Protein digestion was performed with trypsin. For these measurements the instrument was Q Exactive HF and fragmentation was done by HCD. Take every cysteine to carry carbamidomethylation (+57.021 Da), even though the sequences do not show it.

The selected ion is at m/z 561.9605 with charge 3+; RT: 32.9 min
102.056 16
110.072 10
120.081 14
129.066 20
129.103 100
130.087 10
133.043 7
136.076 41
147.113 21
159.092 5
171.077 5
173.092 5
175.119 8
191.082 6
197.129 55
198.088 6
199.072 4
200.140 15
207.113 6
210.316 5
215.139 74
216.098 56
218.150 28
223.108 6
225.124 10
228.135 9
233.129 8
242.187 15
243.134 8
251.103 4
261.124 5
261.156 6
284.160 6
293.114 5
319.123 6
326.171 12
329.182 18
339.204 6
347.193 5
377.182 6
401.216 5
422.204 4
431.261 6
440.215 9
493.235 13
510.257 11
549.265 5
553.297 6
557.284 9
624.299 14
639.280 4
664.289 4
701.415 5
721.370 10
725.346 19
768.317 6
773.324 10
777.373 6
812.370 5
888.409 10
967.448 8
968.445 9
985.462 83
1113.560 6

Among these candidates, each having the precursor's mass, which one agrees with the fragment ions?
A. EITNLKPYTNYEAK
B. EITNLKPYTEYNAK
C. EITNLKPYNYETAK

The peptide is EITNLKPYTNYEAK (A). Per candidate, the matched b and y ions number 13 for A, 11 for B and 10 for C.

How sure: 99%
Assigned peaks:
| m/z | ion |
|---|---|
| 102.056 | a1 |
| 129.103 | y1-H2O |
| 130.087 | y1-NH3 |
| 136.076 | immonium Y |
| 147.113 | y1 |
| 198.088 | internal TN-H2O |
| 200.140 | y2-H2O |
| 215.139 | a2 |
| 216.098 | internal TN |
| 218.150 | y2 |
| 225.124 | b2-H2O |
| 228.135 | internal NL |
| 233.129 | internal PY-CO |
| 242.187 | internal LK |
| 243.134 | b2 |
| 261.124 | internal PY |
| 293.114 | internal YE |
| 326.171 | b3-H2O |
| 329.182 | y3-H2O |
| 347.193 | y3 |
| 440.215 | b4-H2O |
| 493.235 | y8++ |
| 510.257 | y4 |
| 553.297 | b5-H2O |
| 557.284 | y9++ |
| 624.299 | y5 |
| 639.280 | internal PYTNY |
| 721.370 | y12++ |
| 725.346 | y6 |
| 768.317 | internal PYTNYE |
| 888.409 | y7 |
| 967.448 | y8-H2O |
| 968.445 | y8-NH3 |
| 985.462 | y8 |
| 1113.560 | y9 |